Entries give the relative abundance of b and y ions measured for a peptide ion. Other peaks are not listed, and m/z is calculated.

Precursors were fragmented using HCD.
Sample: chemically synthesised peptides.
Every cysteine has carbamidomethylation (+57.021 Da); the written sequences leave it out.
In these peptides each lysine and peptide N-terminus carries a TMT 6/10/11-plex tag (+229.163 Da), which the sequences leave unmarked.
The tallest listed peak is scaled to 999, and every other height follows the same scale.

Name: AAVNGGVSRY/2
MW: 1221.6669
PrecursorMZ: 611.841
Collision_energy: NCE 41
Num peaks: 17
182.081 150 y1
301.207 310 b1
338.182 60 y2
372.244 460 b2
425.214 50 y3
471.313 370 b3
521.304 130 b9^2
581.304 60 y5
585.356 250 b4
638.326 110 y6
642.377 160 b5
699.399 999 b6
752.369 180 y7
798.467 240 b7
851.437 110 y8
885.499 180 b8
922.474 240 y9

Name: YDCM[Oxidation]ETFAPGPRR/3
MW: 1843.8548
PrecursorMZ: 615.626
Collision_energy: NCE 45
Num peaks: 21
175.119 779 y1
214.640 20 y3^2
243.151 40 y4^2
291.677 430 y5^2
327.196 110 y6^2
393.234 240 b1
400.730 80 y7^2
428.273 30 y3
451.254 140 y8^2
485.294 90 y4
508.260 999 b2
515.775 30 y9^2
582.347 390 y5
653.384 100 y6
668.291 749 b3
669.308 190 y11^2
800.453 60 y7
815.327 80 b4
901.500 40 y8
944.369 50 b5
1045.417 20 b6

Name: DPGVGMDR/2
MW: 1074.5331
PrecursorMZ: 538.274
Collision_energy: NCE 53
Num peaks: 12
175.119 999 y1
290.146 40 y2
345.197 699 b1
421.186 20 y3
442.250 40 b2
478.208 70 y4
499.271 400 b3
577.276 30 y5
598.340 80 b4
634.298 60 y6
655.361 110 b5
731.350 400 y7

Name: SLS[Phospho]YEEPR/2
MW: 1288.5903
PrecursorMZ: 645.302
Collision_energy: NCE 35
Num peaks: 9
175.119 110 y1
272.172 999 y2
317.202 80 b1
401.214 80 y3
430.286 60 b2
530.257 10 y4
693.320 50 y5
889.391 20 b5
1018.433 30 b6

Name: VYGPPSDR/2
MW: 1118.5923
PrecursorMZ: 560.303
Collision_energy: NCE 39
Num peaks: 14
175.119 999 y1
286.145 10 y5^2
290.146 40 y2
329.239 460 b1
377.178 10 y3
474.231 30 y4
492.302 170 b2
549.323 500 b3
571.283 80 y5
628.305 100 y6
646.376 20 b4
791.368 190 y7
830.461 20 b6
945.488 110 b7

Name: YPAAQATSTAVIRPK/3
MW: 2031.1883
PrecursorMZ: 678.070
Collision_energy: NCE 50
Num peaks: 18
376.276 460 y1
393.234 609 b1
473.328 999 y2
490.286 140 b2
561.323 539 b3
601.377 30 y9^2
629.430 40 y3
632.361 350 b4
742.514 20 y4
760.419 180 b5
831.456 60 b6
841.582 30 y5
912.619 70 y6
1013.667 50 y7
1100.699 90 y8
1201.747 90 y9
1272.784 90 y10
1471.879 30 y12

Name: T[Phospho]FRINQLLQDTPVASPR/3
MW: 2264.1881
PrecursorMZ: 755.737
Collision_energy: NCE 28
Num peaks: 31
175.119 50 y1
272.172 80 y2
313.685 60 y6^2
357.681 470 b3^2
359.204 60 y3
411.184 220 b1
414.223 100 b4^2
430.241 70 y4
471.244 90 b5^2
485.751 20 y9^2
535.273 250 b6^2
591.815 539 b7^2
626.362 470 y6
648.357 599 b8^2
712.387 410 b9^2
727.410 799 y7
769.900 999 b10^2
820.424 180 b11^2
842.437 270 y8
854.479 50 y15^2
928.013 390 y16^2
954.003 80 b14^2
970.495 370 y9
997.519 110 b15^2
1083.579 200 y10
1182.623 30 b7
1196.663 70 y11
1295.707 30 b8
1324.722 50 y12
1438.765 60 y13
1551.849 70 y14

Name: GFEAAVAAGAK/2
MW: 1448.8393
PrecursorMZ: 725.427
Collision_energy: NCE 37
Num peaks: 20
287.192 270 b1
376.276 420 y1
434.260 240 b2
447.313 160 y2
504.334 470 y3
563.303 709 b3
575.371 470 y4
634.340 669 b4
646.409 649 y5
705.377 999 b5
745.477 280 y6
804.445 659 b6
816.514 230 y7
875.482 460 b7
887.551 200 y8
946.520 240 b8
1003.541 150 b9
1016.594 80 y9
1074.578 90 b10
1163.662 40 y10

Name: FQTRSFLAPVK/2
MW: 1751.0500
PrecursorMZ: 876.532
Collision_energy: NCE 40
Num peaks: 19
376.276 999 y1
377.239 180 b1
475.344 50 y2
505.297 210 b2
555.319 60 b7^2
572.397 649 y3
590.837 40 b8^2
606.345 100 b3
624.387 40 y9^2
639.364 30 b9^2
643.434 180 y4
756.518 50 y5
762.446 130 b4
849.478 50 b5
990.619 60 y7
996.546 50 b6
1109.630 110 b7
1180.668 80 b8
1376.789 70 b10